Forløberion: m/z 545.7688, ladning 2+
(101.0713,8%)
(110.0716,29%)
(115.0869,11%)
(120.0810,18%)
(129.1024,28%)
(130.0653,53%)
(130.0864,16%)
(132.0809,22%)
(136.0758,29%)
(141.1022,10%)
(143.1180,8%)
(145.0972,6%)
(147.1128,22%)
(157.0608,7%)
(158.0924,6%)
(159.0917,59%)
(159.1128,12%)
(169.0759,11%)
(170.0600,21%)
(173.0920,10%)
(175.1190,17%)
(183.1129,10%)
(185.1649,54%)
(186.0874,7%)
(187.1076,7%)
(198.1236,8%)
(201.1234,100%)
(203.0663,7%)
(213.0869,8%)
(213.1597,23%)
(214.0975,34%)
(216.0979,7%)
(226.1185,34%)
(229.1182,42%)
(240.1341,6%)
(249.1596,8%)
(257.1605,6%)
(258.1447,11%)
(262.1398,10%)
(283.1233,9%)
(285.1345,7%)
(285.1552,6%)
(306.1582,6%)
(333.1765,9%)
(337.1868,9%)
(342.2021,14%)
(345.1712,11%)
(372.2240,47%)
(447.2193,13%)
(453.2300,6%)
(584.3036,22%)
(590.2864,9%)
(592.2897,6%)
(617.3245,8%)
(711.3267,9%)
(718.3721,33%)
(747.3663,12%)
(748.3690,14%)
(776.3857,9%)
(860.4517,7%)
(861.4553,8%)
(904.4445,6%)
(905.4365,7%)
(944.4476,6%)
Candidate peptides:
1) WWTAVNADK [secure, 99%]
Modified residues: none
Molecular formula: C51H71N13O14
Calculated monoisotopic mass: 1089.5243 Da
Cleavages seen: 7 of 8
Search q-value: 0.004
Protein match: MICOS complex subunit (Bma-moma-1, A0A0J9Y090)
Location: 110-118
Neutral mass: 1089.523 Da
Assigned peaks: 159.0917 imm. W | 718.3721 y7+ | 129.1024 y1-H2O+ | 147.1128 y1+ | 130.0864 y1-NH3+ | 447.2193 y4+ | 345.1712 a2+ | 262.1398 y2+ | 333.1765 y3+ | 617.3245 y6+ | 904.4445 y8+
Probably co-isolated: DLLYPDPQK/2 at m/z 544.78, with 229.1182 b2+ | 342.2021 b3+ | 372.2240 y3+ | 584.3036 y5+ | 747.3663 y6+ | 860.4517 y7+

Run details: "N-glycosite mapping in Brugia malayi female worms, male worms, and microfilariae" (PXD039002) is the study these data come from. Sample source (organism): Brugia malayi. Sample conditions: material: microfilariae; time: microfilariae; treatment: PNGase F deglycosylation in 18O water; extract: total tryptic peptides (no enrichment). Proteins were subjected to digestion with trypsin. Which instrument and fragmentation? Q Exactive and HCD.